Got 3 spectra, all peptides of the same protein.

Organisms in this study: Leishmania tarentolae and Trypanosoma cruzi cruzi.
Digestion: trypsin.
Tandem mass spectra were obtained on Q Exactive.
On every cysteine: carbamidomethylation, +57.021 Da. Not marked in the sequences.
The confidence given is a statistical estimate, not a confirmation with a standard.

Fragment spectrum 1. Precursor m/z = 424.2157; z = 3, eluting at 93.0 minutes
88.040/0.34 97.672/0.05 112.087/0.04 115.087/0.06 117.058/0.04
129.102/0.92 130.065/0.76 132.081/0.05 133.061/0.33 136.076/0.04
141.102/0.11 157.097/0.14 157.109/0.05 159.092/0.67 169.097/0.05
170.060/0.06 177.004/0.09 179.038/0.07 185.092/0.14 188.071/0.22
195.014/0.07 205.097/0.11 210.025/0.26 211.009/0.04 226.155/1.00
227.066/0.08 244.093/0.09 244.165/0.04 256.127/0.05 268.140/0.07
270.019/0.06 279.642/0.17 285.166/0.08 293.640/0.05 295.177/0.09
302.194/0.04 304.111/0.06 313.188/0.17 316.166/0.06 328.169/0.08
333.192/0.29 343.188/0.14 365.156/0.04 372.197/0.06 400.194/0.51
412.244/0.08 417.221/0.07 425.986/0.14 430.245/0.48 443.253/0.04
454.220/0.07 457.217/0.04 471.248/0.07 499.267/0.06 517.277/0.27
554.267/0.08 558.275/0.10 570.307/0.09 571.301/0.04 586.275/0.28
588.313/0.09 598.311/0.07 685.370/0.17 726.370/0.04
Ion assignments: {"205.097": "y1", "333.192": "y2", "430.245": "y3", "517.277": "y4", "588.313": "y5", "685.370": "y6", "343.188": "y6^2", "244.093": "b2", "400.194": "b3", "586.275": "b4", "293.640": "b4^2", "316.166": "y2-NH3", "499.267": "y4-H2O", "570.307": "y5-H2O", "227.066": "b2-NH3", "88.040": "a1", "372.197": "a3", "558.275": "a4", "256.127": "int PAS", "295.177": "int SPK-H2O", "313.188": "int SPK", "471.248": "int QRW", "112.087": "immonium R-NH3", "159.092": "immonium W"}
Interpretation: DQRWPASPKW - 0.99

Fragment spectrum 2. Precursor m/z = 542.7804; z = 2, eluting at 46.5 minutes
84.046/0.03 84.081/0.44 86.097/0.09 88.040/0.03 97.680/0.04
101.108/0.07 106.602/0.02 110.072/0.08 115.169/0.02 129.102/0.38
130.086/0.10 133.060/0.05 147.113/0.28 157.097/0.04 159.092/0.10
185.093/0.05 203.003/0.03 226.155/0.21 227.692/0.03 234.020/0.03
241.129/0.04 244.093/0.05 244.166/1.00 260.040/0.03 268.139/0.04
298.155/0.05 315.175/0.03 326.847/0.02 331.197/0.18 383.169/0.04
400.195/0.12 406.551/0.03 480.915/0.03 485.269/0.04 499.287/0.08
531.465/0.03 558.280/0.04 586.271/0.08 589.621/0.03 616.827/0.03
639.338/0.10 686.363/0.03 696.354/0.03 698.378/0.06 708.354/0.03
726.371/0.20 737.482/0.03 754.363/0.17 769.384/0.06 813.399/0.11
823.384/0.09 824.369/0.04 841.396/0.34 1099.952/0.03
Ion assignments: {"147.113": "y1", "244.166": "y2", "331.197": "y3", "499.287": "y5", "485.269": "y8^2", "244.093": "b2", "400.195": "b3", "586.271": "b4", "754.363": "b6", "841.396": "b7", "129.102": "y1-H2O", "130.086": "y1-NH3", "226.155": "y2-H2O", "383.169": "b3-NH3", "823.384": "b7-H2O", "824.369": "b7-NH3", "88.040": "a1", "558.280": "a4", "726.371": "a6", "813.399": "a7", "157.097": "int SP-CO", "185.093": "int SP", "84.046": "immonium Q-NH3", "84.081": "immonium K-NH3", "101.108": "immonium K", "159.092": "immonium W"}
Interpretation: DQRWPASPK - 0.99

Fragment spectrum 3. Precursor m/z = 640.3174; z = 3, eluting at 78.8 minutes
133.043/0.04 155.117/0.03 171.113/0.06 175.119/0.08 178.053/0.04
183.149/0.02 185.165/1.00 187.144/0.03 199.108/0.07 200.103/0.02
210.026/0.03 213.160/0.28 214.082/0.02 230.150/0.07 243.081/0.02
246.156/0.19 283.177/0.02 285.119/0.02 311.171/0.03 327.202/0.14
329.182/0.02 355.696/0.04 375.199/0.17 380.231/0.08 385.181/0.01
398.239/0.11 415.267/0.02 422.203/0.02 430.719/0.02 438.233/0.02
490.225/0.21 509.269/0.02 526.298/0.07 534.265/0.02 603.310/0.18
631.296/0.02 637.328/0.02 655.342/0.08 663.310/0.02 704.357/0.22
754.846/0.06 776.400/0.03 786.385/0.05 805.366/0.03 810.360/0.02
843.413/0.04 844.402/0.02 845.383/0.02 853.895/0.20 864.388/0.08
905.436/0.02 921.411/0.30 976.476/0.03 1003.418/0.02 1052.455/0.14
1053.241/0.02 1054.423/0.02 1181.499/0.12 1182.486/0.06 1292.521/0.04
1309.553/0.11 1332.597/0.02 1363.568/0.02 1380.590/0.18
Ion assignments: {"175.119": "y1", "246.156": "y2", "375.199": "y3", "490.225": "y4", "603.310": "y5", "704.357": "y6", "864.388": "y7", "921.411": "y8", "1052.455": "y9", "1181.499": "y10", "1309.553": "y11", "1380.590": "y12", "754.846": "y13^2", "805.366": "y14^2", "853.895": "y15^2", "213.160": "b2", "1292.521": "y11-NH3", "1363.568": "y12-NH3", "845.383": "y15-NH3^2", "185.165": "a2", "171.113": "int PT-CO", "199.108": "int PT", "200.103": "int AQ", "230.150": "int TK", "327.202": "int PTK", "398.239": "int PTKA", "526.298": "int PTKAQ", "655.342": "int PTKAQE", "133.043": "immonium C(cam)"}
Interpretation: VLPTKAQEMGCTLDEAR - 0.99

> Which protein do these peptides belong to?
C2H2-type domain-containing protein (LtaPh_2903700, A0A640KKP7, Leishmania tarentolae).

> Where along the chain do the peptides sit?
VLPTKAQEMGCTLDEAR (117-133), DQRWPASPK (165-173), DQRWPASPKW (165-174).

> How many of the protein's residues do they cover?
27 of 174 residues, which is 16%.